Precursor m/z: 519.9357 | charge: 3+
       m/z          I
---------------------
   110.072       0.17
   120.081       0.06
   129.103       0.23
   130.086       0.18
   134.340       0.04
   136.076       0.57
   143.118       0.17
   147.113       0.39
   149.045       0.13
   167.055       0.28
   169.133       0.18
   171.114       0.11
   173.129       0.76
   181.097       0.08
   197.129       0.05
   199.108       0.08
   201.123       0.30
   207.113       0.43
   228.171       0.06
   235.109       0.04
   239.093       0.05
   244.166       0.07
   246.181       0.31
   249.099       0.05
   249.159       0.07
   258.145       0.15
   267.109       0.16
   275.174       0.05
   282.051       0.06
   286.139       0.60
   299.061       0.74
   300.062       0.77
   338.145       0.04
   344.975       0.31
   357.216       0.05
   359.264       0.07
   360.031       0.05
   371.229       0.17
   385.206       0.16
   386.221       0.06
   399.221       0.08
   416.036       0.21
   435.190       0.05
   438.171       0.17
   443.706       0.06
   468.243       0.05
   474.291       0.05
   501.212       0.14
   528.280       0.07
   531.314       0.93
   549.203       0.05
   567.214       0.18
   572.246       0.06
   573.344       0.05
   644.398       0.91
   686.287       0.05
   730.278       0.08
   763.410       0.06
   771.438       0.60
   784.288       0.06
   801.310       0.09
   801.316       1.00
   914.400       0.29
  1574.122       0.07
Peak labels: {"147.113": "y1", "246.181": "y2", "359.264": "y3", "474.291": "y4", "531.314": "y5", "644.398": "y6", "235.109": "b2", "501.212": "b4", "572.246": "b5", "686.287": "b6", "801.316": "b7", "914.400": "b8", "129.103": "y1-H2O", "130.086": "y1-NH3", "228.171": "y2-H2O", "784.288": "b7-NH3", "207.113": "a2", "143.118": "int. LG-CO", "171.114": "int. LG", "249.099": "int. EH-H2O", "267.109": "int. EH", "286.139": "int. LGD", "338.145": "int. EHA", "385.206": "int. GDIV", "399.221": "int. DLLG", "438.171": "int. HAND", "110.072": "imm. H", "136.076": "imm. Y"}
Top candidate: AYEHANDLLGDIVK - 0.99
Elemental formula: C69H108N18O23 | Theoretical neutral mass: 1556.7835 Da | Precursor mass error: +1.2 ppm | Share of listed intensity explained: 55% | Bonds covered: 11 of 13 | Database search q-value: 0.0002 | Order not shown by the fragments: A1-Y2, E3-H4

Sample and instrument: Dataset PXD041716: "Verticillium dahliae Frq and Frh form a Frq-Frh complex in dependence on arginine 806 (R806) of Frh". Sample source (organism): Verticillium dahliae JR2. Conditions of this sample: strain: JR2; material: mycelium; medium: simulated xylem medium; time: 2 days; extract: GFP pull-down eluate. Digestion: trypsin. Measured on Q Exactive HF. Charge deconvolution was applied to those fragments whose charge was readable.